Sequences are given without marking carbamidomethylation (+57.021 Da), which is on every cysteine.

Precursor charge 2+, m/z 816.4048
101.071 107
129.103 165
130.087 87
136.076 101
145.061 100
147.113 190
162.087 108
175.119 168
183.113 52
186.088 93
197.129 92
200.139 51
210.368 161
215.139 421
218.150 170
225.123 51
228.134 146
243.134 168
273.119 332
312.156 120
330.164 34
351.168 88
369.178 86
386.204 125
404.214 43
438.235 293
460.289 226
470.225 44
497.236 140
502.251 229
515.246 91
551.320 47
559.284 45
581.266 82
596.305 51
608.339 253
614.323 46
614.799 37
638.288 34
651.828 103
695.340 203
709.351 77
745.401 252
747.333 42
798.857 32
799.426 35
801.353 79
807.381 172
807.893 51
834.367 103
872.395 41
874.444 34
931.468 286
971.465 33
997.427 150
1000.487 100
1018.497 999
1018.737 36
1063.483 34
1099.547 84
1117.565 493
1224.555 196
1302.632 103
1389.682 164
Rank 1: ELSGQVSGEHGIGYAK (confidence 99%)
Formula: C70H110N20O25 | Theoretical neutral mass: 1630.7951 Da | Mass error: -0.0 ppm | From protein: FAD-linked oxidase (CD630_11730, Q18B31) | Protein's organism: Clostridioides difficile | Neutral mass: 1630.795 Da | Order not fixed by the main ion series: E1-L2, G4-Q5, G13-Y14
Fragment ions: 101.071 immonium Q, 129.103 y1-H2O, 130.087 y1-NH3, 136.076 immonium Y, 145.061 int(SG), 147.113 y1, 186.088 int(GQ), 200.139 y2-H2O, 215.139 a2, 218.150 y2, 225.123 b2-H2O, 228.134 int(QV), 243.134 b2, 273.119 int(SGQ), 312.156 b3-H2O, 330.164 b3, 369.178 b4-H2O, 386.204 int(LSGQ), 438.235 y4, 497.236 b5-H2O, 515.246 b5, 551.320 y5, 559.284 y11(2+), 596.305 b6-H2O, 608.339 y6, 614.323 b6, 614.799 y12-NH3(2+), 651.828 y13(2+), 695.340 y14(2+), 745.401 y7, 807.893 precursor-NH3(2+), 874.444 y8, 931.468 y9, 1000.487 y10-H2O, 1018.497 y10, 1063.483 b11-H2O, 1099.547 y11-H2O, 1117.565 y11, 1302.632 y13, 1389.682 y14

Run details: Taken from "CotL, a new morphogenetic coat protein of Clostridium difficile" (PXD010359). The sample was prepared from Clostridioides difficile 630. Experimental condition: strain: 630; material: spores; extract: total spore proteins, urea 8 M. Cleavage enzyme: trypsin. Spectra were acquired by HCD fragmentation; the instrument was Q Exactive HF.